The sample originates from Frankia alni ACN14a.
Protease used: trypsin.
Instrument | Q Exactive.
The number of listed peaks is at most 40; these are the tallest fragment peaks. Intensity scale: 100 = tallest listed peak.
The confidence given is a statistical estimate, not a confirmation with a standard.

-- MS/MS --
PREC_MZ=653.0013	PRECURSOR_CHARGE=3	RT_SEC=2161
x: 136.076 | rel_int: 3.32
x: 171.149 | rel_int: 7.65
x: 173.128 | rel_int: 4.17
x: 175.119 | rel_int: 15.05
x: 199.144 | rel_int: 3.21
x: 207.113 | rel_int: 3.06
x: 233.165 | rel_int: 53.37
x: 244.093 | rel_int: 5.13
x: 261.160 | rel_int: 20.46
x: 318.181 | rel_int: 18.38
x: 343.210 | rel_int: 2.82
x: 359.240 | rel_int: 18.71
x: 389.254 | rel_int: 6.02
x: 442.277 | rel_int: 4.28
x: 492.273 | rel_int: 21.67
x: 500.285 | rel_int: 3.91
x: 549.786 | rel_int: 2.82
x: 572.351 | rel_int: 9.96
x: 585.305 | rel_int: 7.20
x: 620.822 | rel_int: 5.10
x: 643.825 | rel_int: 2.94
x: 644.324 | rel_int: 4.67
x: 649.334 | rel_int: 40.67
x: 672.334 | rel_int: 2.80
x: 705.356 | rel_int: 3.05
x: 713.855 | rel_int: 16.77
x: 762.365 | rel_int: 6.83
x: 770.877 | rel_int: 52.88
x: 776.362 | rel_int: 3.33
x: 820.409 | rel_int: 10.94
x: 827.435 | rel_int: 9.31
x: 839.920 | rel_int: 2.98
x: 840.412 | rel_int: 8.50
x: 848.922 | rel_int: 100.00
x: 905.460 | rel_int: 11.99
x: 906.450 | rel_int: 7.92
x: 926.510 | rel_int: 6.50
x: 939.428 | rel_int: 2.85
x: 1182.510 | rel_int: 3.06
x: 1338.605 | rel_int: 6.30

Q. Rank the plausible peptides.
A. FLGVNEGAADRPQQDLAR - 99%

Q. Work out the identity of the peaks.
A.
y1 +R: 175.119
y3 +LA: 359.240
y7: 827.435
y8^2 +R: 492.273
y9^2 +D: 549.786
y10^2 +A: 585.305
y11^2 +A: 620.822
y12^2 +G: 649.334
y13^2 +E: 713.855
y14^2 +N: 770.877
y15^2 +V: 820.409
y16^2 +G: 848.922
y17^2 +L: 905.460
b2 +FL: 261.160
b3 +G: 318.181
y14-17^2: 762.365
y16-18^2: 839.920
y16-17^2: 840.412
a2: 233.165
internal NE: 244.093

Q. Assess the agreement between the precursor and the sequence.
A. The m/z should be 653.0011 in theory, so the error is +0.4 ppm.